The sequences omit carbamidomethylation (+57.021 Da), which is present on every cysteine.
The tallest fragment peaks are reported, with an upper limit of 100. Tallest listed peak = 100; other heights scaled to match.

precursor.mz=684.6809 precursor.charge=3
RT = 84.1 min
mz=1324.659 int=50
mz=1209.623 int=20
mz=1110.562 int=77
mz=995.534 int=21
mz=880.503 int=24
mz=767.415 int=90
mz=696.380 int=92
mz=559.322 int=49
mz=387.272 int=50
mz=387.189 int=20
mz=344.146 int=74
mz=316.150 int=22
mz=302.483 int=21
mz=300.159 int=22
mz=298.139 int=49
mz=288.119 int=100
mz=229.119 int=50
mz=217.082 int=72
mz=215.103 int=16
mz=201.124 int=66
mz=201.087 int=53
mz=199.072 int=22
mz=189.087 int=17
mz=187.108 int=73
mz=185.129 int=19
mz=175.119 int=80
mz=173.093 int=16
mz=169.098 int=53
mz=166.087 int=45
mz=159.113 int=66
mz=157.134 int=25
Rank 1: VSEAIDLDVDDLAHGDVLR, probability 0.99
Molecular formula: C87H142N24O33; Matched intensity: 95%; Backbone bonds with an ion: 13 of 18; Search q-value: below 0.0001; Protein: Site-specific tyrosine recombinase XerD (xerD, A0ACD4B971); Protein positions: 151-169
Fragment matches:
y1 +R	175.119
y3 +VL	387.272
y5 +GD	559.322
y6 +H	696.380
y7 +A	767.415
y8 +L	880.503
y9 +D	995.534
y10 +D	1110.562
y11 +V	1209.623
y12 +D	1324.659
b2 +VS	187.108
b3 +E	316.150
b4 +A	387.189
b2-H2O	169.098
b3-H2O	298.139
a2	159.113
internal AI-CO	157.134
internal EA-CO	173.093
internal AI	185.129
internal SE-CO	189.087
internal SE-H2O	199.072
internal EA	201.087
internal ID-CO	201.124
internal DV	215.103
internal SE	217.082
internal ID	229.119
internal SEA	288.119
internal AID	300.159
internal DLD	344.146

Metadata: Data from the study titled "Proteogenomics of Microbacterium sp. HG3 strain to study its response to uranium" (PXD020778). The sample was prepared from Microbacterium sp. Sample conditions: strain: HG3. Protease: trypsin. Which instrument? Q Exactive HF.